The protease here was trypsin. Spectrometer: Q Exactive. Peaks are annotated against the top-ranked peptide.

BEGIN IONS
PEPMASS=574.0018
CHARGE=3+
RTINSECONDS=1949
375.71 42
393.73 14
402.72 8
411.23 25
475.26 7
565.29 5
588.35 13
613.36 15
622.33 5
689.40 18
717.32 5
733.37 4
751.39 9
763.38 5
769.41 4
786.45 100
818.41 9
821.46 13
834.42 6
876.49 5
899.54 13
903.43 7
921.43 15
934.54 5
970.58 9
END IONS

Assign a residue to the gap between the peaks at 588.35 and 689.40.
That is a gap of 101.05, so it matches threonine (T) (residue mass 101.05).

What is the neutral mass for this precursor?
1718.984 Da, which is the difference m/z − 1.00728 multiplied by 3.

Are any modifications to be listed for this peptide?
No modifications to list.

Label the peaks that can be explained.
m/z 475.26: y4
m/z 588.35: y5
m/z 689.40: y6
m/z 786.45: y7
m/z 393.73: y7^2
m/z 899.54: y8
m/z 970.58: y9
m/z 613.36: b5
m/z 375.71: b6^2
m/z 821.46: b7
m/z 411.23: b7^2
m/z 934.54: b8
m/z 769.41: y7-NH3
m/z 402.72: b7-NH3^2

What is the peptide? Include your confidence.
  KEELLHALPTLVNSR, 99%

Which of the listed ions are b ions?
b5, b6, b7 and b8.

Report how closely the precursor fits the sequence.
The calculated m/z comes out at 573.9966, for an error of +9.1 ppm.

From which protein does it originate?
Arginine biosynthesis bifunctional protein ArgJ, chloroplastic (At2g37500, Q9ZUR7), residues 182 to 196 (shared; other genes: 1).